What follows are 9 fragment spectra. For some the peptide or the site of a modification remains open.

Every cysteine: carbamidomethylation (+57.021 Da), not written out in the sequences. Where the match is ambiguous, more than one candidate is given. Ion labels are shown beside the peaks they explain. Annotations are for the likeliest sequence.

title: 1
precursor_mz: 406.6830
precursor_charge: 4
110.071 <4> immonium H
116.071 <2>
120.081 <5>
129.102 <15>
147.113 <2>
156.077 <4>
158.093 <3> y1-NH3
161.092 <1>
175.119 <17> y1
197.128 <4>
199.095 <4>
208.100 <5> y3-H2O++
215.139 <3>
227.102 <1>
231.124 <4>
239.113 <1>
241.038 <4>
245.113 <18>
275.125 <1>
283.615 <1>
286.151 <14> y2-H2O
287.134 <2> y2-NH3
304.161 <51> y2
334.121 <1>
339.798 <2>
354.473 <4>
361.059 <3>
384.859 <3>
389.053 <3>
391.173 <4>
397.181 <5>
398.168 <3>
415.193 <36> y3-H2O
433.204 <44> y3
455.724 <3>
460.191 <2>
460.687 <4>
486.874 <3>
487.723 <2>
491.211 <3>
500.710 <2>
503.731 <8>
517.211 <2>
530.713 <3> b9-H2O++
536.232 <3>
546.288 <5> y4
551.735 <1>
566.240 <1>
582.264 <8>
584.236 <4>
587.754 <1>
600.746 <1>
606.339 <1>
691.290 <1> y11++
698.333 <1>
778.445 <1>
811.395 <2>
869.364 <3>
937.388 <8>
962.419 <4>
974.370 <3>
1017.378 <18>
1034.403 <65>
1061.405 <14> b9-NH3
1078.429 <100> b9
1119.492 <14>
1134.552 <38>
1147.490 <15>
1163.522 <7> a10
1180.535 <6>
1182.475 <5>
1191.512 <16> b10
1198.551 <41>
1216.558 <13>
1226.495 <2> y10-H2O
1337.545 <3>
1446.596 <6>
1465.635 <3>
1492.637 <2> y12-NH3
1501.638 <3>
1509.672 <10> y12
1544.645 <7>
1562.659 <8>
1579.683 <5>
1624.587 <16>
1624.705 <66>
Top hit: NKHEAMITDLEER, carrying a calcium ion in place of two protons (+37.947 Da) at an undetermined site 0.90

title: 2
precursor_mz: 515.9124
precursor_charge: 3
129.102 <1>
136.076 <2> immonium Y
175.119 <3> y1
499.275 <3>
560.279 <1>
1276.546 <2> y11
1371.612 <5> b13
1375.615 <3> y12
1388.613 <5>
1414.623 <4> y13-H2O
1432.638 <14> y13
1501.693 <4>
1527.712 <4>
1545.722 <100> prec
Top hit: LGVQTVAVYSEADR, carrying a calcium ion in place of two protons (+37.947 Da) at an undetermined site 0.40

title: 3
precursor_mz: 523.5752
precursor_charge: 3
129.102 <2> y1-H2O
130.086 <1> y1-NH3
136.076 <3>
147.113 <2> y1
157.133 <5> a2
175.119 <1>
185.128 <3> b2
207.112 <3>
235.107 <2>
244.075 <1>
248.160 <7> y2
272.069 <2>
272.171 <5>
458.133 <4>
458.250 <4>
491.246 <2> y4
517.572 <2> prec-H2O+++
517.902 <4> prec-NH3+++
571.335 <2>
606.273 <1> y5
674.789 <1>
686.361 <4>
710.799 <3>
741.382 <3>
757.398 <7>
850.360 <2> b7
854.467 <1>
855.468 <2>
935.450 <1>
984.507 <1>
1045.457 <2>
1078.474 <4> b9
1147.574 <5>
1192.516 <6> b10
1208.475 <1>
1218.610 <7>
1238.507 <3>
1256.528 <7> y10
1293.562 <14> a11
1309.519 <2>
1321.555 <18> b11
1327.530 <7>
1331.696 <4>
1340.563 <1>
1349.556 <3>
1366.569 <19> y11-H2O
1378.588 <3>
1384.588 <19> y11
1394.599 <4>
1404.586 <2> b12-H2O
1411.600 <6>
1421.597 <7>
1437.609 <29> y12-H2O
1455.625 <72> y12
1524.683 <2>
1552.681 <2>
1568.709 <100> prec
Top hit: IAQLEEQLDNETK + a calcium ion in place of two protons (+37.947 Da) (site open) 0.90

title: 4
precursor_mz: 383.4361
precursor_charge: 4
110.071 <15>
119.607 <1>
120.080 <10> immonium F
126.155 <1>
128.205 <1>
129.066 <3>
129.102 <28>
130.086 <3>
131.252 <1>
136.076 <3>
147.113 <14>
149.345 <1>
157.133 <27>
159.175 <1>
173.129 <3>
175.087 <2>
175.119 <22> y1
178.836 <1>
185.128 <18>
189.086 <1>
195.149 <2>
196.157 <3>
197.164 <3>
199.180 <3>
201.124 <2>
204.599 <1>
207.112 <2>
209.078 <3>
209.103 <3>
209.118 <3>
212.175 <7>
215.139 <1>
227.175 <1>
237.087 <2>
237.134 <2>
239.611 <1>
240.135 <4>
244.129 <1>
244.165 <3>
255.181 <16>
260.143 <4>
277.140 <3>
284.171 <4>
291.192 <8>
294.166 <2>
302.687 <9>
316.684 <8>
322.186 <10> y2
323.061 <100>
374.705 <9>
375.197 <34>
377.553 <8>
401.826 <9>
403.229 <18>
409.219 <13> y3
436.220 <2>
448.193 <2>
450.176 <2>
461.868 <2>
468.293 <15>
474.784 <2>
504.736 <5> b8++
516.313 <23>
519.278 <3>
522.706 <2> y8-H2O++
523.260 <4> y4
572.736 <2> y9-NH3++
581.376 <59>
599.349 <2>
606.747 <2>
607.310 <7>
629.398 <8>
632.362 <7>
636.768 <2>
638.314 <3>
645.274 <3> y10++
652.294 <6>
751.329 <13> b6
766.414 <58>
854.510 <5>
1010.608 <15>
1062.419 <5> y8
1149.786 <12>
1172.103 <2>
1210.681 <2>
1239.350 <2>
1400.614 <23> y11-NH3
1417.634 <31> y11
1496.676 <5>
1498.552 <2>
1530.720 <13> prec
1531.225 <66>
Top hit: LKQVEDEKNSFR and a calcium ion in place of two protons (+37.947 Da), position not fixed by the fragments 0.90

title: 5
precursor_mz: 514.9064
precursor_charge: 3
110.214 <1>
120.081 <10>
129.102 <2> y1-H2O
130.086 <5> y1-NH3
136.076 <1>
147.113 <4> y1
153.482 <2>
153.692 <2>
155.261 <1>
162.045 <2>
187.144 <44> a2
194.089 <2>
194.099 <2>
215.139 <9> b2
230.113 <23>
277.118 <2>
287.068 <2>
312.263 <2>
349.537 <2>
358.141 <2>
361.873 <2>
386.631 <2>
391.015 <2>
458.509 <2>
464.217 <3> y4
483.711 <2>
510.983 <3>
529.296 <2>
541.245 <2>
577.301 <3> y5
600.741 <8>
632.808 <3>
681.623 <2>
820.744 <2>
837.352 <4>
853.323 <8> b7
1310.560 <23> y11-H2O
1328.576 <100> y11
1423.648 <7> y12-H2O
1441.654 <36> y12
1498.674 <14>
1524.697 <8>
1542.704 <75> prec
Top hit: TLNDELEIIEGMK and a calcium ion in place of two protons (+37.947 Da), position not fixed by the fragments 0.90

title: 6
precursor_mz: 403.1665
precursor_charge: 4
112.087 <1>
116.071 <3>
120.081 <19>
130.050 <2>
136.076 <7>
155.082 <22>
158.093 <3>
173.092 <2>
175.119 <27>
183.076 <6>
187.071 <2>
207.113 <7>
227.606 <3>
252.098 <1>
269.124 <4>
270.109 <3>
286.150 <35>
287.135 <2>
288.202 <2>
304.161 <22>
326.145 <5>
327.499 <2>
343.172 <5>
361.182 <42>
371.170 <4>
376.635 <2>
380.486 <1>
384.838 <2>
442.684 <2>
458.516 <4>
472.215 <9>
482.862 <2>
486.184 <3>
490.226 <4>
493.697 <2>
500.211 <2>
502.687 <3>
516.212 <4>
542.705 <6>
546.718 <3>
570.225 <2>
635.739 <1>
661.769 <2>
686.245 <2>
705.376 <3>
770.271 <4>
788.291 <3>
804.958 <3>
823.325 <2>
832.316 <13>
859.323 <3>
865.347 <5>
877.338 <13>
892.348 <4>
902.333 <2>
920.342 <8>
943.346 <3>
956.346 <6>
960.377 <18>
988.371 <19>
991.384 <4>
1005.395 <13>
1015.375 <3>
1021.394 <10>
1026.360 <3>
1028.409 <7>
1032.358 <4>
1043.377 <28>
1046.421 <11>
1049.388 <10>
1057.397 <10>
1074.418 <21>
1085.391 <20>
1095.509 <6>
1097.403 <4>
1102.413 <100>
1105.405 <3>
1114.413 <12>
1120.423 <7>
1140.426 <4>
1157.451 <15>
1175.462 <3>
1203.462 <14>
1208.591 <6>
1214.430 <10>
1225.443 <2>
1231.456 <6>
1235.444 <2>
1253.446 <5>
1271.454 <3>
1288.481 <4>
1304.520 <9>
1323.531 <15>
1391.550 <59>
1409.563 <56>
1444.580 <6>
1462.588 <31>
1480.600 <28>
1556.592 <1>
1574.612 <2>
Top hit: unassigned

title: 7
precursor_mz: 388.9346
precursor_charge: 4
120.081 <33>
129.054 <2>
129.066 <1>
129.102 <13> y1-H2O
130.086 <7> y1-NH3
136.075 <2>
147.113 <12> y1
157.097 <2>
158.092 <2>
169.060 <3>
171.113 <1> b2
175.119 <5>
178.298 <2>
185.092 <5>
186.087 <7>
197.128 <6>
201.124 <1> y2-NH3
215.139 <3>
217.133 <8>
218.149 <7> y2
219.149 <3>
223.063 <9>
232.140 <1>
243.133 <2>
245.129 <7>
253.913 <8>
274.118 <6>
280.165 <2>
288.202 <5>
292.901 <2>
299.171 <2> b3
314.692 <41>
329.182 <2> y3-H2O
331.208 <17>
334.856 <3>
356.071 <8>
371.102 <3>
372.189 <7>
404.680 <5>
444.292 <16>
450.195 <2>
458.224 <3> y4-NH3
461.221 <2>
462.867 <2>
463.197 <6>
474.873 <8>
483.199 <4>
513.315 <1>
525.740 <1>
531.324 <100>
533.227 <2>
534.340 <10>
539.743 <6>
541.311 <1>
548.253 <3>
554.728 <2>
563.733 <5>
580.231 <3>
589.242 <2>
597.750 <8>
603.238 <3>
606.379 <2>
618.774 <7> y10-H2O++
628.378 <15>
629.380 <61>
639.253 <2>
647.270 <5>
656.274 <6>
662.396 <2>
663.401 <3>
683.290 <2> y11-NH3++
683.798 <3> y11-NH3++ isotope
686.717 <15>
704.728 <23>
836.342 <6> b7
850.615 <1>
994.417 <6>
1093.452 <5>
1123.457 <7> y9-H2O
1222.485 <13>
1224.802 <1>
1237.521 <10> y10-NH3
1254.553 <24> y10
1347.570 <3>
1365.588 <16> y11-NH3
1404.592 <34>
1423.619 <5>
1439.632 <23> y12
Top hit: IGQLEEQLEQEAK, carrying a calcium ion in place of two protons (+37.947 Da) at an undetermined site 0.90

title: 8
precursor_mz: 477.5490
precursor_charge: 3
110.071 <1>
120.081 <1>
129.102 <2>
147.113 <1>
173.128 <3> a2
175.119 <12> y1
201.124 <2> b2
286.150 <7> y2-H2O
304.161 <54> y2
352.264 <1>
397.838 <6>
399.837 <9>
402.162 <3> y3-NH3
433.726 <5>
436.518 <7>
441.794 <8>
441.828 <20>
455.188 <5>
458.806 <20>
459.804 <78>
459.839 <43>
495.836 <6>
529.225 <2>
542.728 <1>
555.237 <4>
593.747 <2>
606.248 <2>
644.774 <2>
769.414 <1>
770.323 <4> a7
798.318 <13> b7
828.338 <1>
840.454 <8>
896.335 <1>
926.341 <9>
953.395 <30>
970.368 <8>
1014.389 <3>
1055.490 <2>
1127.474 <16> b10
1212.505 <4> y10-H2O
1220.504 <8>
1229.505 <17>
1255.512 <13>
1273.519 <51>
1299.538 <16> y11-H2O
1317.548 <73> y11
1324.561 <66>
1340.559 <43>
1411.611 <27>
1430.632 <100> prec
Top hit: ISELTSELTDER with a calcium ion in place of two protons (+37.947 Da) (unlocalised) 0.35

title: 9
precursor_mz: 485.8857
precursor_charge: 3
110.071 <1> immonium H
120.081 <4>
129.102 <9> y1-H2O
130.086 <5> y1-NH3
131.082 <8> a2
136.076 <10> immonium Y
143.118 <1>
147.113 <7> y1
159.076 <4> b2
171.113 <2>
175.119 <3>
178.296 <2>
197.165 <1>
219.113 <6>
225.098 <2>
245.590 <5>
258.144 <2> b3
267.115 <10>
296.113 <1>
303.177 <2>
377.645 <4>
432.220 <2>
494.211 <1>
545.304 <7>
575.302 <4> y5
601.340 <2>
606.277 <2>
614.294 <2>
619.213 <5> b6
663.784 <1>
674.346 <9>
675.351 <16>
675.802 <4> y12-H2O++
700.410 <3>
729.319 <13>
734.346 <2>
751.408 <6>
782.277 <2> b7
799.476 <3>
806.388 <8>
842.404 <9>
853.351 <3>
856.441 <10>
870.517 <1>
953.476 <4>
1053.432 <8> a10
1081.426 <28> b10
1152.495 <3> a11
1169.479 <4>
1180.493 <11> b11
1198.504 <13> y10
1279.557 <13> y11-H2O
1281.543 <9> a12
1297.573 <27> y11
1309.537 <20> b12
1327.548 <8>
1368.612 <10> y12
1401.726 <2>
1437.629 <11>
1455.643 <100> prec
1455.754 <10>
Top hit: SAVGHEYVAEVEK + a calcium ion in place of two protons (+37.947 Da) (site open) 0.90

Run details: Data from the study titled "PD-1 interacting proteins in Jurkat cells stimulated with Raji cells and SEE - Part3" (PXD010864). The sample material stems from Homo sapiens. Digested with trypsin. Data acquired on Orbitrap Fusion Lumos. Charge deconvolution was applied to those fragments whose charge was readable.